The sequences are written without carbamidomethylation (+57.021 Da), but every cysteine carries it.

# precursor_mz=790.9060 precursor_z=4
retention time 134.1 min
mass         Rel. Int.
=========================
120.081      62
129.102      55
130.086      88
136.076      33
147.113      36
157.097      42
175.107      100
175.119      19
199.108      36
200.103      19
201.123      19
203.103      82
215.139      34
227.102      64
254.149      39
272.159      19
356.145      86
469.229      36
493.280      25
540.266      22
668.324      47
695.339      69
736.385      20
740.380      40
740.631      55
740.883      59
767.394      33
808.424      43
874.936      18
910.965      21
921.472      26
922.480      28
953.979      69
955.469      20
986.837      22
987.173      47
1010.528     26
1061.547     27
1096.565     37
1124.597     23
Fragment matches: y1 +K 147.113; y4 +AM[+15.9949]K 493.280; y6 +SD 695.339; y7 +I 808.424; y18++ 953.979; y19++ +I 1010.528; y21++ +AT 1096.565; y28+++ 986.837; y28++++ 740.380; b2 +TT 203.103; y1-H2O 129.102; y1-NH3 130.086; a2 175.107; a3 272.159; int(PEE) 356.145; int(PEEI) 469.229; int(PEEIA) 540.266; int(PEEIAQ) 668.324; y28++++ isotope 740.631; y28++++ 2nd isotope 740.883; y28+++ isotope 987.173
Likeliest peptide: TTPEEIAQVATISANGDKEIGNIISDAM[+15.9949]KK, high, 90%
Molecular formula: C133H226N36O50S | Calculated monoisotopic mass: 3159.5969 Da | Explained intensity: 64% | Bond coverage: 8 of 29 | Organism: Homo sapiens | Neutral mass: 3159.595 Da | Order taken from the database: P3-V9, A10-T11, S13-I23, S25-D26, A27-K29

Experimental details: Species of origin: Homo sapiens. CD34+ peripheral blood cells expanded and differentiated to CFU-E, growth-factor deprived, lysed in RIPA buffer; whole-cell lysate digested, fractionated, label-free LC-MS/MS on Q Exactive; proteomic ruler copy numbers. Experimental condition: strain: primary erythroid progenitor (CFU-E) cells; material: whole cell lysate; clinical group: healthy donor; treatment: unstimulated, growth factor deprived; method: label-free LC-MS/MS, Q Exactive. The spectra were recorded with HCD fragmentation.